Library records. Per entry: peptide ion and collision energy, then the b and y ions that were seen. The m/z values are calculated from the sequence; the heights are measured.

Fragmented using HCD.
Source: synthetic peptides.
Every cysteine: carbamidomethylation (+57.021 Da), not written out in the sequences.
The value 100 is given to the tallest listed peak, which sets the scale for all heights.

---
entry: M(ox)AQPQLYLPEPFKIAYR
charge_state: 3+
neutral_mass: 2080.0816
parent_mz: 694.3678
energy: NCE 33
mz: [175.119,219.080,325.703,338.182,347.138,399.237,409.219,444.191,447.763,512.285,522.303,560.811,572.250,617.353,650.398,685.334,698.885,755.427,797.467,819.456,848.397,867.983,894.520,961.481,1023.562,1120.615,1233.699,1396.762,1509.846,1637.905]
i: [6,24,1,1,53,1,7,1,22,1,9,25,2,12,9,6,7,8,5,4,4,31,41,1,6,100,18,13,9,1]
label: ["y1+","b2+","y5++","y2+","b3+","y6++","y3+","b4+","y7++","y8++","y4+","y9++","b5+","y10++","y5+","b6+","y11++","y12++","y6+","y13++","b7+","y14++","y7+","b8+","y8+","y9+","y10+","y11+","y12+","y13+"]

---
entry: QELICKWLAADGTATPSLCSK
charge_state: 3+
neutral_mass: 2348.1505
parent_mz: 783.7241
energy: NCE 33
mz: [147.113,234.145,258.108,346.176,371.193,394.175,507.260,594.292,691.344,693.348,792.392,863.429,958.482,1021.498,1136.525,1207.562]
i: [26,10,34,15,24,28,14,12,100,16,34,27,12,17,21,11]
label: ["y1+","y2+","b2+","y6++","b3+","y3+","y4+","y5+","y6+","b12++","y7+","y8+","b7+","y10+","y11+","y12+"]

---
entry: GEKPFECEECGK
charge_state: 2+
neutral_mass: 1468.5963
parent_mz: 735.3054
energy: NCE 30
mz: [147.113,204.134,364.165,493.208,578.226,642.273,688.330,782.281,848.361,977.403,1106.446,1155.445]
i: [40,37,100,46,27,45,43,86,26,22,31,82]
label: ["y1+","y2+","y3+","y4+","y9++","y10++","b6+","y6+","b7+","b8+","b9+","y9+"]

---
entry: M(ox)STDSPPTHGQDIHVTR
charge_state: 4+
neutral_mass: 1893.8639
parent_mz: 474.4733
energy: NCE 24
mz: [175.119,235.075,256.651,276.167,313.193,336.122,354.853,375.235,420.886,451.149,453.237,463.246,482.248,485.700,507.553,512.294,520.590,531.776,538.181,554.273,582.299,583.283,625.378,630.826,635.754,679.352,692.296,722.868,780.382]
i: [1,28,16,3,100,3,5,15,12,9,87,12,70,1,2,7,33,14,6,50,8,24,1,25,20,28,1,16,11]
label: ["y1+","b2+","y4++","y2+","y5++","b3+","y9+++","y3+","y11+++","b4+","y12+++","y8++","y13+++","b9++","b14+++","y4+","y14+++","y9++","b5+","y15+++","y10++","y16+++","y5+","y11++","b12++","y12++","b13++","y13++","y14++"]

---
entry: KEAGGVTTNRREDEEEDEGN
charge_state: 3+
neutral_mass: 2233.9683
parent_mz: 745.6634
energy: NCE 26
mz: [133.061,190.082,258.145,319.125,329.182,434.152,563.194,585.821,650.342,707.855,772.377,821.280,836.898,847.348,896.883,901.419,925.393,953.904,958.933,989.423,1023.454,1051.965,1053.944]
i: [14,7,7,5,4,2,1,1,3,24,4,5,4,2,2,6,4,20,28,90,14,20,100]
label: ["y1+","y2+","b2+","y3+","b3+","y4+","y5+","b11++","b12++","b13++","b14++","y7+","b15++","y14++","y15++","b16++","y16++","y17++","b17++","y18++","b18++","b19++","y19++"]

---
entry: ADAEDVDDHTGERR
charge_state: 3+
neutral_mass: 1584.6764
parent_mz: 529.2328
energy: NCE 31
mz: [175.119,187.071,258.108,331.220,378.199,435.712,493.226,542.760,600.274,664.795,700.313,757.827]
i: [7,44,11,5,47,24,27,41,96,61,100,41]
label: ["y1+","b2+","b3+","y2+","y6++","y7++","y8++","y9++","y10++","y11++","y12++","y13++"]

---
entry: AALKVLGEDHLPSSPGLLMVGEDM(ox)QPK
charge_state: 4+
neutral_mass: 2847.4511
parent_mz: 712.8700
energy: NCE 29
mz: [143.081,147.113,244.166,256.166,317.647,372.224,382.168,384.261,410.679,460.213,483.329,517.785,519.260,524.951,525.733,562.646,574.327,582.275,596.413,600.340,622.854,634.286,644.020,666.370,677.043,709.886,763.329,782.477,786.923,820.351,843.465,851.413,897.504,900.007,919.419,965.527,1034.563,1050.459,1147.647,1163.543,1418.764]
i: [1,2,16,2,1,3,1,2,3,23,5,6,8,4,8,7,8,3,5,13,1,12,2,2,1,10,15,1,54,100,76,1,1,55,35,14,1,14,5,2,1]
label: ["b2+","y1+","y2+","b3+","y5++","y3+","y6++","b4+","y7++","y8++","b5+","b10++","y4+","b16+++","y9++","b17+++","b11++","y10++","b6+","b18+++","b12++","y5+","b19+++","b13++","b20+++","b14++","y6+","b8+","b16++","y7+","b17++","y16++","b9+","b18++","y8+","b19++","b10+","y9+","b11+","y10+","b14+"]